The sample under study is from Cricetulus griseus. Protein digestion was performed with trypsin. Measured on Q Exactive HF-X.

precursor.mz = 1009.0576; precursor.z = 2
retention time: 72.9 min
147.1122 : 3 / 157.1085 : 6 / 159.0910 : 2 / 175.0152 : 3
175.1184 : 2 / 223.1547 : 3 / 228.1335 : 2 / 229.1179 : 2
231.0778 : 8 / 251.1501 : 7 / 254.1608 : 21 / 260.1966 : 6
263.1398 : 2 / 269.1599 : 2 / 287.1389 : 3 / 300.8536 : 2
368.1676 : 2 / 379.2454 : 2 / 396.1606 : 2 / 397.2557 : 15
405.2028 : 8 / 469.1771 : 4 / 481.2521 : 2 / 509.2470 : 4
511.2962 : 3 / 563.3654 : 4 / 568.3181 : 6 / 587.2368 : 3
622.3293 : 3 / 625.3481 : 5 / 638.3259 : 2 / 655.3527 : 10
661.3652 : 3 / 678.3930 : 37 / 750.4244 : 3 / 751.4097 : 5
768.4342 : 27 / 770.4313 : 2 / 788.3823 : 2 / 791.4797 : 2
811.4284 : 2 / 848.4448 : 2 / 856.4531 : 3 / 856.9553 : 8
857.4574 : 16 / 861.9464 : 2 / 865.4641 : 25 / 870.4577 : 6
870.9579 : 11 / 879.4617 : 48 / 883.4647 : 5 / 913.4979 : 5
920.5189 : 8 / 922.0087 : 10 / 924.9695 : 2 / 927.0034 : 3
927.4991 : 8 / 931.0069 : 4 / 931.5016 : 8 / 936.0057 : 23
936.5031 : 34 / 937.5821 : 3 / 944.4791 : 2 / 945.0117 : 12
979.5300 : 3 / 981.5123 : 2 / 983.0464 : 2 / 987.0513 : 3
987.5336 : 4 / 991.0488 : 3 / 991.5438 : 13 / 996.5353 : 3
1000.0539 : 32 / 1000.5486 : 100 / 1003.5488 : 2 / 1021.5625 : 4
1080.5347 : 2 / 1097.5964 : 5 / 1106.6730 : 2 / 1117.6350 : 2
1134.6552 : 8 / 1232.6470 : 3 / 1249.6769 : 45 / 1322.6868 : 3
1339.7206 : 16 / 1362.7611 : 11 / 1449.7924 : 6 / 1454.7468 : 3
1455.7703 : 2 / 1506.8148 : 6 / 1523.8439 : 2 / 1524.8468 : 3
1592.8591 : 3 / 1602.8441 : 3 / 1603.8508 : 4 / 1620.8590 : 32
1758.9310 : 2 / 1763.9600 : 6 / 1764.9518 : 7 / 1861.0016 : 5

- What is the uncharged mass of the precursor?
  It is 2016.101 Da, since (m/z − 1.00728) × 2 gives that value.

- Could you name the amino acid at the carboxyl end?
  Lysine, symbol K.

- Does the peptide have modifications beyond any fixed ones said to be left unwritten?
  Yes, specifically deamidation on N11.

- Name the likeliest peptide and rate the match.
  RPPLVDLETLN[Deamidated]LSGNHLK (0.99)

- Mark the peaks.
  1000.5486 parent-NH3++, 879.4617 b16++, 1249.6769 b11, 678.3930 b6, 936.5031 b17++ 13C, 1000.0539 parent-H2O++, 1620.8590 b15, 768.4342 y7, 936.0057 b17++, 254.1608 b2, 1339.7206 y12, 397.2557 y3, 1362.7611 b12, 870.9579 b16-H2O++ 13C, 922.0087 y17-H2O++, 655.3527 y6, 920.5189 b8, 927.4991 b17-NH3++, 1134.6552 b10, 931.5016 y17++ 13C, 251.1501 HL internal, 1764.9518 y16 13C, 568.3181 y5, 260.1966 y2, 870.4577 b16-H2O++, 1506.8148 b14, 1763.9600 y16, 1449.7924 b13, 625.3481 b11++, 1097.5964 y10, 751.4097 y7-NH3, 1861.0016 y17, 883.4647 y8, 1021.5625 b9, 1603.8508 b15-H2O 13C, 931.0069 y17++, 563.3654 b5, 1322.6868 y12-NH3, 223.1547 HL-CO internal, 661.3652 b6-NH3, 927.0034 b17-H2O++, 1232.6470 b11-NH3, 147.1122 y1, 511.2962 y4, 1592.8591 a15, 1602.8441 b15-H2O, 1454.7468 y13, 750.4244 y7-H2O, 1003.5488 b9-H2O, 638.3259 y6-NH3, 379.2454 y3-H2O, 229.1179 DL internal, 791.4797 b7, 396.1606 SGNH internal

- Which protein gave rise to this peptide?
  Trophoblast glycoprotein (Tpbg, A0A8C2LGN8), residues 114 to 131 (not unique: other genes encoding it, 1).

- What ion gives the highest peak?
  For m/z 1000.5486, the assignment is parent-NH3++: the whole peptide after loss of ammonia.

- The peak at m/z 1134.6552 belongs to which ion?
  The signal at m/z 1134.6552 is annotated b10: the first 10 residues (RPPLVDLETL), charge 1+.